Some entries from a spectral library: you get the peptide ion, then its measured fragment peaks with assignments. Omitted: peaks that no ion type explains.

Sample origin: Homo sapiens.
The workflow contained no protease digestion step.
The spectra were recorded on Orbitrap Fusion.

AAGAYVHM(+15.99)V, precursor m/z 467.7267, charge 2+
101.070=54 "internal-AG-28"
110.071=198 "imm(H)"
115.086=413 "a2"
129.065=59 "internal-AG"
136.075=160 "imm(Y)"
143.081=384 "b2"
200.102=186 "b3"
201.123=26 "y2-64"
237.134=62 "internal-VH"
243.145=76 "a4"
265.121=60 "y2"
271.139=121 "b4"
285.101=45 "internal-HM(+15.99)"
292.128=56 "internal-GAY"
338.182=135 "y3-64"
363.166=22 "internal-AGAY"
384.168=44 "y3-18"
396.689=99 "y7^2"
400.198=68 "internal-YVH"
402.180=253 "y3"
434.203=38 "b5"
435.727=28 "precursor-64^2"
437.250=16 "y4-64"
471.236=15 "internal-AYVH"
483.236=17 "y4-18"
501.249=224 "y4"
533.271=19 "b6"
547.233=14 "internal-YVHM(+15.99)"
600.313=53 "y5-64"
664.312=514 "y5"
671.350=26 "y6-64"
728.373=137 "y7-64"
735.350=126 "y6"
792.371=1000 "y7"
863.404=195 "y8"
934.445=805 "precursor"
Chance of being right: 99%

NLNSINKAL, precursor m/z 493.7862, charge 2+
84.081=64 "imm(K-17)"
86.097=452 "imm(L/I)"
87.055=57 "a1"
132.102=106 "y1"
173.129=115 "internal-SI-28"
183.113=85 "internal-SI-18"
185.129=51 "y2-18"
200.140=345 "a2"
201.124=52 "internal-SI"
202.083=26 "internal-NS"
203.139=35 "y2"
211.108=22 "b2-17"
228.134=175 "b2"
243.146=56 "internal-NK"
297.156=27 "internal-LNS-18"
314.182=18 "a3"
315.168=34 "internal-LNS"
325.152=34 "b3-17"
331.235=31 "y3"
342.178=24 "b3"
429.211=33 "b4"
436.766=17 "y8^2"
445.278=72 "y4"
524.284=20 "b5-18"
558.363=36 "y5"
645.394=109 "y6"
742.411=38 "y7-17"
759.439=356 "y7"
784.433=57 "b7"
838.445=84 "b8-17"
855.470=321 "b8"
986.565=1000 "precursor"
Chance of being right: 99%

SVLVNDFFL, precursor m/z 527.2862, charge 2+
87.055=27 "imm(N)"
114.091=19 "y1-18"
120.080=1000 "imm(F)"
132.102=429 "y1"
159.113=282 "a2"
185.165=67 "internal-VL-28"
187.108=220 "b2"
213.160=48 "internal-VL"
214.118=21 "internal-VN"
230.077=62 "internal-ND"
267.150=20 "internal-FF-28"
279.170=247 "y2"
282.182=22 "b3-18"
295.144=29 "internal-FF"
300.192=178 "b3"
327.202=25 "internal-LVN"
329.146=58 "internal-VND"
371.265=24 "a4"
377.146=120 "internal-NDF"
399.261=69 "b4"
410.171=19 "internal-DFF"
426.240=21 "y3"
442.230=75 "internal-LVND"
518.283=28 "precursor-18^2"
524.216=32 "internal-NDFF"
610.319=31 "b6-18"
628.330=144 "b6"
655.309=61 "y5"
736.366=83 "y6-18"
747.404=26 "a7"
754.379=43 "y6"
757.387=99 "b7-18"
758.379=89 "b7-17"
775.399=307 "b7"
867.461=124 "y7"
904.457=125 "b8-18"
905.446=112 "b8-17"
922.469=402 "b8"
Chance of being right: 99%